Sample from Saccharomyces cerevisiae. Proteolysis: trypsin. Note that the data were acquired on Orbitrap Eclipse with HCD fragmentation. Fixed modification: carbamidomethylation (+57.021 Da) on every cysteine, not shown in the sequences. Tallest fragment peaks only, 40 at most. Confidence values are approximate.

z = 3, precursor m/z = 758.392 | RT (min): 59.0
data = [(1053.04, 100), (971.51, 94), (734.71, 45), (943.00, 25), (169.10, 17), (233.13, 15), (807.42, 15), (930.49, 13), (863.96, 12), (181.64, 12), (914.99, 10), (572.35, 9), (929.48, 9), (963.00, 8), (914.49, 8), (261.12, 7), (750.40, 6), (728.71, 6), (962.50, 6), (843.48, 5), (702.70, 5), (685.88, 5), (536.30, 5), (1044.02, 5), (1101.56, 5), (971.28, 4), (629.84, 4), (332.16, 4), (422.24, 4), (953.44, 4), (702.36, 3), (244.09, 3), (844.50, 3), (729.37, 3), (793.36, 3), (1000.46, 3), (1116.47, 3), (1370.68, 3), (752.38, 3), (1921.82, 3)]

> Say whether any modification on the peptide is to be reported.
No modifications to list.

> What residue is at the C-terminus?
Arginine [R].

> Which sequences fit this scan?
APYGGTLNELWLDRDLGIGGR
Conf.: 0.99

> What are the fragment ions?
1053.04 (y(19)++), 971.51 (y(18)++), 734.71 (y(20)+++), 943.00 (y(17)++), 169.10 (b(2)+), 233.13 (PY-CO internal), 807.42 (y(14)++), 863.96 (y(15)++), 914.99 (y(16)++ M+1), 572.35 (y(6)+), 963.00 (y(18)-NH3++), 914.49 (y(16)++), 261.12 (PY internal), 750.40 (y(13)++), 962.50 (y(18)-H2O++), 843.48 (y(8)+), 685.88 (y(12)++), 536.30 (y(10)++), 1101.56 (y(20)++), 332.16 (b(3)+), 422.24 (y(8)++), 244.09 (NE internal), 752.38 (prec-H2O+++)